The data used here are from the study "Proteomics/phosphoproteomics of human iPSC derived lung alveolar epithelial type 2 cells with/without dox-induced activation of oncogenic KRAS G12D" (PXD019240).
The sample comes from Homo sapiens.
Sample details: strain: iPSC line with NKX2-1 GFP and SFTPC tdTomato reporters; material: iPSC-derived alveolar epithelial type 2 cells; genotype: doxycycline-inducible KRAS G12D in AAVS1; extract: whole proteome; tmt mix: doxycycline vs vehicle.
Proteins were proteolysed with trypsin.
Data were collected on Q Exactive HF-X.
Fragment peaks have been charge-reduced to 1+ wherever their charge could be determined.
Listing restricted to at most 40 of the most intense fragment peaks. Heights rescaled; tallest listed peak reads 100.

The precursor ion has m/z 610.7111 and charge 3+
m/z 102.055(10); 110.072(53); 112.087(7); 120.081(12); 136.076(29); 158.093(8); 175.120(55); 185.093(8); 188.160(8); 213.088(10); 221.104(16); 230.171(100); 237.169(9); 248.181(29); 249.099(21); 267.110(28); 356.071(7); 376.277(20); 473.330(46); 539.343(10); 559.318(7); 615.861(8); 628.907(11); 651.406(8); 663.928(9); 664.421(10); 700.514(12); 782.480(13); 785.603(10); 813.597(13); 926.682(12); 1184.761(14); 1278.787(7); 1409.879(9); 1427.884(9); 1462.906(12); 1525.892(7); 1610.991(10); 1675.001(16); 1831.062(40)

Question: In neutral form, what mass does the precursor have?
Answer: First m/z − 1.00728, then × 3: 1829.111 Da.

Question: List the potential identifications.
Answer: {"[+229.1629]-LK[+229.1629]LIANNTTVER": "high, 99%"}

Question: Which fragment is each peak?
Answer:
175.120 y1
700.514 b2
813.597 b3
926.682 b4
663.928 b8^2
158.093 y1-NH3
1409.879 b9-H2O
785.603 a3
102.055 immonium E
112.087 immonium R-NH3
230.171 intact tag